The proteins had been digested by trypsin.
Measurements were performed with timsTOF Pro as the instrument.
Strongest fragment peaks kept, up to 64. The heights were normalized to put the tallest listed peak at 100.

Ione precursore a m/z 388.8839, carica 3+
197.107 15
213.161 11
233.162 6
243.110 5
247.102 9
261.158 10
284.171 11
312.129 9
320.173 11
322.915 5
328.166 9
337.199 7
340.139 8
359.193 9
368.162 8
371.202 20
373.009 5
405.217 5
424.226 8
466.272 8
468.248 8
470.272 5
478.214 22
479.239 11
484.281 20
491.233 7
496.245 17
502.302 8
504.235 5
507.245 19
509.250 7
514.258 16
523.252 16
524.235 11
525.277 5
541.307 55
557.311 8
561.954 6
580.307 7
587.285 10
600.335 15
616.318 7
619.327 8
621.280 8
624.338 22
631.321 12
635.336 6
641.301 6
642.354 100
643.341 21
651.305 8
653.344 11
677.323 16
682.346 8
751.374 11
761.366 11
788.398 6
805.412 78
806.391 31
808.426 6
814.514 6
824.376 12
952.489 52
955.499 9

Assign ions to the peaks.
213.161,b2
233.162,int. LF-CO
261.158,int. LF
284.171,y2
359.193,int. TGLS
371.202,y3
466.272,y4-H2O
484.281,y4
541.307,y5
624.338,b5
642.354,y6
788.398,y7-NH3
805.412,y7
952.489,y8

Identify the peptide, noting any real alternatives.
{"VLFYTGLSHK": 0.99}